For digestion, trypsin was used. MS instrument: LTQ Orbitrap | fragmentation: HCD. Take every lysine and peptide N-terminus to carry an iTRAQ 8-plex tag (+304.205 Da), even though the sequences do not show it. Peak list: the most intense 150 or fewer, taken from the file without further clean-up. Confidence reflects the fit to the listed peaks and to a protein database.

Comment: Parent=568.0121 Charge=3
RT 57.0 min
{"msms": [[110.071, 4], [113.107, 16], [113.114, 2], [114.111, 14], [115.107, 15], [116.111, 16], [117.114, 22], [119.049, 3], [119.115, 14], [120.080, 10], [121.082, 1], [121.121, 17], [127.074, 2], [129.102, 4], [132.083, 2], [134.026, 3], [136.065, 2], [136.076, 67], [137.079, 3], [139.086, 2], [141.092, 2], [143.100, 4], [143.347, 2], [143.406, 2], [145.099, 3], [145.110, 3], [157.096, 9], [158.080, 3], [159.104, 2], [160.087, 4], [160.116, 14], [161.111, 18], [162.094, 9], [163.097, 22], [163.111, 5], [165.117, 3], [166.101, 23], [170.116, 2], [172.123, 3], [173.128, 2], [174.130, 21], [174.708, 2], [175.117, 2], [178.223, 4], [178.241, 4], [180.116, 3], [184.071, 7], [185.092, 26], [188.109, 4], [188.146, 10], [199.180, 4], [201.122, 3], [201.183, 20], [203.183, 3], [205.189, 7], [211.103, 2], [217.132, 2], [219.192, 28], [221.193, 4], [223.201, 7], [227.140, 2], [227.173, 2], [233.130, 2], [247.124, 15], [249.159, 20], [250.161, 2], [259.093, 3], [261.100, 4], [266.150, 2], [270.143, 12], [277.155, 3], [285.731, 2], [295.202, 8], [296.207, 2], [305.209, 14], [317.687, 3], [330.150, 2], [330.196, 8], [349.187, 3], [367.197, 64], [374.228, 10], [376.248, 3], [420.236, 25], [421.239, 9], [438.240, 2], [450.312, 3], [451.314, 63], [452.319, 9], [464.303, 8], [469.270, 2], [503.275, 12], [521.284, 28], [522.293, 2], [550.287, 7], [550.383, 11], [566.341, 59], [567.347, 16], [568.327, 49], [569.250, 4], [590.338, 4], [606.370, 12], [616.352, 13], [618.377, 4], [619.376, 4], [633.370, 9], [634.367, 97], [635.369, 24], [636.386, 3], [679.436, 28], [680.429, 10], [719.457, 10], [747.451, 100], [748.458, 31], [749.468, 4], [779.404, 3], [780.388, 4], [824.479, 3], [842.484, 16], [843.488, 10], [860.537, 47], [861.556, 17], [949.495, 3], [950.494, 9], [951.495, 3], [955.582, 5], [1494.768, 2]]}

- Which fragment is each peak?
  451.314 = y1 +K, 566.341 = y2 +D, 679.436 = y3 +L, 842.484 = y4 +Y, 955.582 = y5 +I, 420.236 = b1 +N(+0.98), 521.284 = b2 +T, 634.367 = b3 +L, 747.451 = b4 +I, 860.537 = b5 +I, 824.479 = y4-18, 503.275 = b2-18, 616.352 = b3-18, 606.370 = a3, 719.457 = a4, 199.180 = internal LI-28, 227.173 = internal LI, 249.159 = internal IY-28, 277.155 = internal IY, 136.076 = immonium Y, 305.209 = tag ion, 113.107 = reporter, 113.114 = reporter, 114.111 = reporter, 115.107 = reporter, 116.111 = reporter, 117.114 = reporter, 119.115 = reporter, 121.121 = reporter, 137.079 = immonium Y iso1, 250.161 = internal IY-28 iso1, 421.239 = b1 iso1, 452.319 = y1 iso1, 567.347 = y2 iso1, 635.369 = b3 iso1, 748.458 = b4 iso1, 843.488 = y4 iso1

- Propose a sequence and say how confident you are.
  N(+0.98)TLIIYLDK (confidence 99%)

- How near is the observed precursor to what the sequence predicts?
  That is an error of -1.7 ppm, since the calculated m/z is 568.0131.